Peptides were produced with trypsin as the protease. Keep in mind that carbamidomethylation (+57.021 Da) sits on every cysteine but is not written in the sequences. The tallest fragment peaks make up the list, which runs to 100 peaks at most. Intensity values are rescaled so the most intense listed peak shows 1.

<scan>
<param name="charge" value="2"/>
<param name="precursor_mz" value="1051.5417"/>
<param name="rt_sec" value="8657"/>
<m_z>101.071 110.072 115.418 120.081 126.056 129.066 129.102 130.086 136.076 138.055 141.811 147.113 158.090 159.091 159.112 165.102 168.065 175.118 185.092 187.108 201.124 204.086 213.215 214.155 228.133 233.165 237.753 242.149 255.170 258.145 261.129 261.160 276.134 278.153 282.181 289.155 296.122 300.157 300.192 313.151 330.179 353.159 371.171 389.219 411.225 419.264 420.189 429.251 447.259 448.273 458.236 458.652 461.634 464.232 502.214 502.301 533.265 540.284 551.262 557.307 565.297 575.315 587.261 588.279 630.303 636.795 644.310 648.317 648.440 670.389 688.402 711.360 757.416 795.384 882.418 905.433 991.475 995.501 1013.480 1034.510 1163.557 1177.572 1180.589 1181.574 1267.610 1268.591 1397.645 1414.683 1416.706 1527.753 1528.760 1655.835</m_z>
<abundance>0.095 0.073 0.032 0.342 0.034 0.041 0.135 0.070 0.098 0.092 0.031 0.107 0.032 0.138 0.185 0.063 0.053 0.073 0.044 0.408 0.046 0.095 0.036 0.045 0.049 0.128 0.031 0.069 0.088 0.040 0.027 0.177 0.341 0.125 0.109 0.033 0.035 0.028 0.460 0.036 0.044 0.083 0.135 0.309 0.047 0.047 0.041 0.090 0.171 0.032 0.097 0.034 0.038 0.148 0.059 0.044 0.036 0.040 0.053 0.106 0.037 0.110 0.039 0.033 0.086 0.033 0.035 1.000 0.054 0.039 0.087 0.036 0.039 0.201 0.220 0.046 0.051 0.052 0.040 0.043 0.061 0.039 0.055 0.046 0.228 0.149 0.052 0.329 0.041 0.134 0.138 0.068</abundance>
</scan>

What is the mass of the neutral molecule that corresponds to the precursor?
Result 2101.069 Da; calc: (m/z − 1.00728) × 2.

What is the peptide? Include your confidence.
1) SVLFQIFSQGLSFPSWMK: 99%

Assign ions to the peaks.
immonium Q (101.071), immonium F (120.081), y1-H2O (129.102), y1-NH3 (130.086), y1 (147.113), immonium W (159.091), a2 (159.112), internal PS (185.092), b2 (187.108), internal LS (201.124), internal QI-CO (214.155), internal LF-CO (233.165), internal QI (242.149), internal GLS (258.145), y2-NH3 (261.129), internal LF (261.160), internal FQ (276.134), y2 (278.153), b3-H2O (282.181), b3 (300.192), internal PSW-H2O (353.159), internal PSW (371.171), internal LFQ (389.219), a4 (419.264), internal FSQG (420.189), b4-H2O (429.251), b4 (447.259), y3 (464.232), internal PSWM (502.214), internal LFQI (502.301), y4 (551.262), b5-H2O (557.307), b5 (575.315), y5-H2O (630.303), y5 (648.317), b6-H2O (670.389), b6 (688.402), y6 (795.384), y7 (882.418), y8 (995.501), y9-H2O (1034.510), y10-NH3 (1163.557), y10 (1180.589), y11 (1267.610), y12-NH3 (1397.645), y12 (1414.683), y13 (1527.753), y13 M+1 (1528.760), y14 (1655.835)

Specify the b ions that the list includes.
b2, b3, b4, b5 and b6.

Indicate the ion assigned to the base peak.
Peak at m/z 648.317, assigned y5: the last 5 residues (PSWMK), charge 1+.

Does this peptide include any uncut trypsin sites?
Missed sites: 0.

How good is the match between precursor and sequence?
The expected m/z is 1051.5426, making the error -0.9 ppm.